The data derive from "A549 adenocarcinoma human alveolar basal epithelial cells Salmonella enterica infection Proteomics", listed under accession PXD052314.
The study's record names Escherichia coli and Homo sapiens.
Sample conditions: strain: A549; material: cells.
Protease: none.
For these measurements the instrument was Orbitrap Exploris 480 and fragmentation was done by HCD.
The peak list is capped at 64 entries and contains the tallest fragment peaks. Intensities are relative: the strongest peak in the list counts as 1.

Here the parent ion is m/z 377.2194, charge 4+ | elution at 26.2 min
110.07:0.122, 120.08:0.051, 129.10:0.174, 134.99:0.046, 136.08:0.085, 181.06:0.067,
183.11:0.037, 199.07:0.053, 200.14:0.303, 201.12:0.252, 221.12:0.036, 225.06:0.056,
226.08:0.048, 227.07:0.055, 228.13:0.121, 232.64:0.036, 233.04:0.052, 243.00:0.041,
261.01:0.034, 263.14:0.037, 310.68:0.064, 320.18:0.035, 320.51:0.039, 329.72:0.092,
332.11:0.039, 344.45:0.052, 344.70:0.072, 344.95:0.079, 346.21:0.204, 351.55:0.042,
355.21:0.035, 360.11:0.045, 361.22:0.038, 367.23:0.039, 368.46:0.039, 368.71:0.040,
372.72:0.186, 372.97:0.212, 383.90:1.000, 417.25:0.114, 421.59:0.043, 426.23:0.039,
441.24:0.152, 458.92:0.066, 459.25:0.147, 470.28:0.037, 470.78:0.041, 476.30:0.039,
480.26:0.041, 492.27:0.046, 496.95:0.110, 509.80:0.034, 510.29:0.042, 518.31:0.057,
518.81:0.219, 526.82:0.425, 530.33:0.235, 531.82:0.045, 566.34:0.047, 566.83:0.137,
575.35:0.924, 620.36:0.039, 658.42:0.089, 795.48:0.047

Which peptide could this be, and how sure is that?
1. QDLPTRHKIREL | confident, 99%

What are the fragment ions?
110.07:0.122 imm(H), 120.08:0.051 ?, 129.10:0.174 ?, 134.99:0.046 ?, 136.08:0.085 ?, 181.06:0.067 ?,
183.11:0.037 ?, 199.07:0.053 ?, 200.14:0.303 ?, 201.12:0.252 ?, 221.12:0.036 ?, 225.06:0.056 ?,
226.08:0.048 b2-H2O, 227.07:0.055 b2-NH3, 228.13:0.121 ?, 232.64:0.036 ?, 233.04:0.052 ?, 243.00:0.041 ?,
261.01:0.034 ?, 263.14:0.037 ?, 310.68:0.064 ?, 320.18:0.035 ?, 320.51:0.039 ?, 329.72:0.092 y5^2,
332.11:0.039 ?, 344.45:0.052 ?, 344.70:0.072 ?, 344.95:0.079 ?, 346.21:0.204 ?, 351.55:0.042 y8^3,
355.21:0.035 ?, 360.11:0.045 ?, 361.22:0.038 ?, 367.23:0.039 ?, 368.46:0.039 ?, 368.71:0.040 ?,
372.72:0.186 precursor-H2O^4, 372.97:0.212 precursor-NH3^4, 383.90:1.000 y9^3, 417.25:0.114 y3, 421.59:0.043 y10^3, 426.23:0.039 ?,
441.24:0.152 ?, 458.92:0.066 b11^3, 459.25:0.147 ?, 470.28:0.037 ?, 470.78:0.041 ?, 476.30:0.039 y7^2,
480.26:0.041 b8-NH3^2, 492.27:0.046 PTRH internal, 496.95:0.110 ?, 509.80:0.034 ?, 510.29:0.042 ?, 518.31:0.057 y8-NH3^2,
518.81:0.219 ?, 526.82:0.425 y8^2, 530.33:0.235 y4, 531.82:0.045 ?, 566.34:0.047 y9-H2O^2, 566.83:0.137 y9-NH3^2,
575.35:0.924 y9^2, 620.36:0.039 PTRHK internal, 658.42:0.089 y5, 795.48:0.047 y6

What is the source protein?
DNA replication licensing factor MCM6 (MCM6, Q14566, Homo sapiens), residues 115 to 126.